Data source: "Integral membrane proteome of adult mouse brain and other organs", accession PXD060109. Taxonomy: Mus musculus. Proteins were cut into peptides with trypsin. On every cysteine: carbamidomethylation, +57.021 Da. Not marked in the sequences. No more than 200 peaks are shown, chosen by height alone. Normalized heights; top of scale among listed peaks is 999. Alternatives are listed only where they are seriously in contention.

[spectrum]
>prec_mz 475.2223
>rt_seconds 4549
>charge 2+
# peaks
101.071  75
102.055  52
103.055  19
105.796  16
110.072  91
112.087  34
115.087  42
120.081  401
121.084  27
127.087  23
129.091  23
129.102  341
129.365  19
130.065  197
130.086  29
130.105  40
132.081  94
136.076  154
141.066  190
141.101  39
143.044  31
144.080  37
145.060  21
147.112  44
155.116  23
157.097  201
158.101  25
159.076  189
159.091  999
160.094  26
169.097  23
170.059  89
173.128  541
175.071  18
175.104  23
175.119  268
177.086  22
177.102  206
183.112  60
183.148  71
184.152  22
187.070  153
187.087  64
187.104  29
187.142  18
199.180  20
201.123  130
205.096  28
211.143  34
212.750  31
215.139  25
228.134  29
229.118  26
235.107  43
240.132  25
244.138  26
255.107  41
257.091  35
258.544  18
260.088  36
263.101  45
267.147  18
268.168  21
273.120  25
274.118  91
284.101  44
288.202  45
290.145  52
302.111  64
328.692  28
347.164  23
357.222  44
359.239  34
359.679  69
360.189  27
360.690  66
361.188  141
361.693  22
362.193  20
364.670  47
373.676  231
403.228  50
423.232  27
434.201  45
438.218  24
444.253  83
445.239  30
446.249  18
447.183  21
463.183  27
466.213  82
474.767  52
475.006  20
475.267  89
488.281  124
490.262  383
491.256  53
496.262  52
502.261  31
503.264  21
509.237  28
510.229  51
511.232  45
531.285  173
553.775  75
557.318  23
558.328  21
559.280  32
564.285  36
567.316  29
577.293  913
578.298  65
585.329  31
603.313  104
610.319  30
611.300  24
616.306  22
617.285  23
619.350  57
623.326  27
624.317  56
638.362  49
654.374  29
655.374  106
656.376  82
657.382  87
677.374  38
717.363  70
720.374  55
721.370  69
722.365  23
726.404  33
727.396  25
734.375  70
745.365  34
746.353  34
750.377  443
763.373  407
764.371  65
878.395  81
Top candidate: ADWSSLS[Formyl]R - highly likely, 90%
Modified residues: formylation on S7; Molecular formula: C40H60N12O15; Monoisotopic mass: 948.4301 Da; Error: -0.1 ppm; Share of listed intensity explained: 35%; Bonds covered: 7 of 7; Observed mass: 948.430 Da
Ions assigned: Imm-R-NH3 at 112.087; a2 at 159.076; Imm-W at 159.091; Imm-W 13C at 160.094; y1 at 175.119; b2 at 187.070; y2-NH3 at 273.120; y2 at 290.145; y6-NH3^2 at 373.676; y3 at 403.228; parent-H2O^2 at 466.213; y4 at 490.262; y5-H2O at 559.280; y5 at 577.293; y5 13C at 578.298; y6-H2O at 745.365; y6-NH3 at 746.353; y6 at 763.373; y6 13C at 764.371; y7 at 878.395